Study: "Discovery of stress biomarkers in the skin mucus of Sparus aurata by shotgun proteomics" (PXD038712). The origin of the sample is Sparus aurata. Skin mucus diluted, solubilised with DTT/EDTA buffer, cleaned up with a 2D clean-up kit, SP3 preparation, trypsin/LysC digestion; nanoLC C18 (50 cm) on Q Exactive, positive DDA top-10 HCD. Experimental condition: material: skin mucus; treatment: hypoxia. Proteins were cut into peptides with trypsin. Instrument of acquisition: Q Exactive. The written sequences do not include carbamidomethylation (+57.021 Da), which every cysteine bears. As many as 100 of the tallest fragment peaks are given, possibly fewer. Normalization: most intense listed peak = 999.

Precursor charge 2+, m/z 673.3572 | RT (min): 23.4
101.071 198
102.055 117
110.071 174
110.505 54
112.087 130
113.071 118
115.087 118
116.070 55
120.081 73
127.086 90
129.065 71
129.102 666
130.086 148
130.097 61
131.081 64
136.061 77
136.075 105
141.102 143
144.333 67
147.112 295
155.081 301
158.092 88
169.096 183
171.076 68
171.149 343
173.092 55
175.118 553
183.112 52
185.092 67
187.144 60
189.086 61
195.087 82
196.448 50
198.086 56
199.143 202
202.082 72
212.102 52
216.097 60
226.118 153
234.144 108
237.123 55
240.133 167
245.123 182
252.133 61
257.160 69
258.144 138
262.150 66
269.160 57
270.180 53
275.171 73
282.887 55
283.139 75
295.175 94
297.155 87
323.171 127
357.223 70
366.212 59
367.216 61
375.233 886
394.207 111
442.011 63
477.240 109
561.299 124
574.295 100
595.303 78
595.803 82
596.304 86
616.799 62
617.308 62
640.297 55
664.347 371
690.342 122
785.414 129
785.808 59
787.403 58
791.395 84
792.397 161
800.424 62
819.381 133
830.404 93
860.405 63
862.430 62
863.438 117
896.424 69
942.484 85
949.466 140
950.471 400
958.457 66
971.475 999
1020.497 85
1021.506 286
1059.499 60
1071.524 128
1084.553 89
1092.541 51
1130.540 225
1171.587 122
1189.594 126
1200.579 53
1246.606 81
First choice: VVATREEADISR
Estimated confidence: high
Could also be: none
Modifications: none | Chemical formula: C55H96N18O21 | Explained intensity: 39% | From protein: histidine--tRNA ligase (HARS1, A0A671VA55) | Position in protein: 497-508 | Stretches of unproven order: T4-R5, A8-D9
Peak labels: b9 971.475 | y3 375.233 | y1 175.118 | prec-H2O++ 664.347 | a2 171.149 | y10-NH3 1130.540 | b2 199.143 | y2-NH3 245.123 | y7 819.381 | R-NH3 immonium 112.087 | b7 785.414 | y5 561.299 | y6 690.342 | b11 1171.587 | E immonium 102.055 | b9-H2O++ 477.240 | b10 1084.553 | y1-NH3 158.092 | y3-H2O 357.223 | y2 262.150 | y8-NH3 958.457 | y9-NH3 1059.499 | b3 270.180